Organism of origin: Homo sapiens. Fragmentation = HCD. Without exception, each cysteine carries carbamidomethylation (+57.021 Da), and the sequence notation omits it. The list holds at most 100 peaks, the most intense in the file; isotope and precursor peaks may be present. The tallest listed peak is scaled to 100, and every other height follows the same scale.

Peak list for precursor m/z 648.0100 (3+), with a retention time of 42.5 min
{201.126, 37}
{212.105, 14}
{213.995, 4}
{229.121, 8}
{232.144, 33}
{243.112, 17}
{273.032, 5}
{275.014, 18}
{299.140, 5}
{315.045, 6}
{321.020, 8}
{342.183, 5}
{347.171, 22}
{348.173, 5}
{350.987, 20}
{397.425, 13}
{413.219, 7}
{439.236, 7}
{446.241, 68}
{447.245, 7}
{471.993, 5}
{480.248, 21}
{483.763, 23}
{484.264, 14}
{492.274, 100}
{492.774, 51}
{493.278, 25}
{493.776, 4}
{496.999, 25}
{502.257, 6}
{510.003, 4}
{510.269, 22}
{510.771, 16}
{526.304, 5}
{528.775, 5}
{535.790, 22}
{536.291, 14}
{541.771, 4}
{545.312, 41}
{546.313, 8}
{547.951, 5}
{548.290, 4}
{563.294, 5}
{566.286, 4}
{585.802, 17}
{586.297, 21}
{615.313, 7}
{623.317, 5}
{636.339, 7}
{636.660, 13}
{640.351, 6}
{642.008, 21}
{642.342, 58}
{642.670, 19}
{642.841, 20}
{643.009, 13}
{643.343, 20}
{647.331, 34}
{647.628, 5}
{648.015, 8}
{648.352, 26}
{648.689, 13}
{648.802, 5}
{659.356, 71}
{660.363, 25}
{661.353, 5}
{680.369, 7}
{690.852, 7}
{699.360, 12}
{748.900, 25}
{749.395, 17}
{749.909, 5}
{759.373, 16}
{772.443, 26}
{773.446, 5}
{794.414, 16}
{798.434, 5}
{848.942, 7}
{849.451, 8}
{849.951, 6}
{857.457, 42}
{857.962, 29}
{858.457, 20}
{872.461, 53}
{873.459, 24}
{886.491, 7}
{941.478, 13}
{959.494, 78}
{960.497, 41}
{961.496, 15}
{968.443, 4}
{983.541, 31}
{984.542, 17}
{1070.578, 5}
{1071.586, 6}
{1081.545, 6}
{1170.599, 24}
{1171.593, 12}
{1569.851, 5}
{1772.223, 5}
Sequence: (carb)-SNTIRSGISPNLNVVDGR
Certainty: almost certain
Mods: carbamylation on the N-terminus
Formula: C79H136N28O29
Calculated mass: 1941.0028 Da
Protein match: Spindle assembly abnormal protein 6 homolog (SASS6, Q6UVJ0)
Species: Homo sapiens
Precursor neutral mass: 1941.008 Da
Peak labels:
* 201.126 = IS internal
* 212.105 = PN internal
* 232.144 = y2+
* 299.140 = SPN internal
* 342.183 = NLN internal
* 347.171 = y3+
* 348.173 = y3+ M+1
* 439.236 = PNLN internal
* 446.241 = y4+
* 447.245 = y4+ M+1
* 480.248 = b9++
* 483.763 = y9-NH3++
* 484.264 = y9-NH3++ M+1
* 492.274 = y9++
* 492.774 = y9++ M+1
* 493.278 = y9++ M+2
* 493.776 = y9++ M+3
* 528.775 = b10++
* 535.790 = y10++
* 536.291 = y10++ M+1
* 545.312 = y5+
* 546.313 = y5+ M+1
* 585.802 = b11++
* 615.313 = b5+
* 642.008 = p-H2O+++
* 642.342 = b12++
* 642.841 = b12++ M+1
* 643.343 = b12++ M+2
* 648.015 = p+++
* 659.356 = y6+
* 660.363 = y6+ M+1
* 690.852 = b13-NH3++
* 699.360 = b13++
* 748.900 = b14++
* 749.395 = b14++ M+1
* 759.373 = b7+
* 772.443 = y7+
* 773.446 = y7+ M+1
* 798.434 = b15++
* 872.461 = b8+
* 873.459 = b8+ M+1
* 886.491 = y8+
* 941.478 = b9-H2O+
* 959.494 = b9+
* 960.497 = b9+ M+1
* 961.496 = b9+ M+2
* 983.541 = y9+
* 984.542 = y9+ M+1
* 1070.578 = y10+
* 1071.586 = y10+ M+1
* 1170.599 = b11+
* 1171.593 = b11+ M+1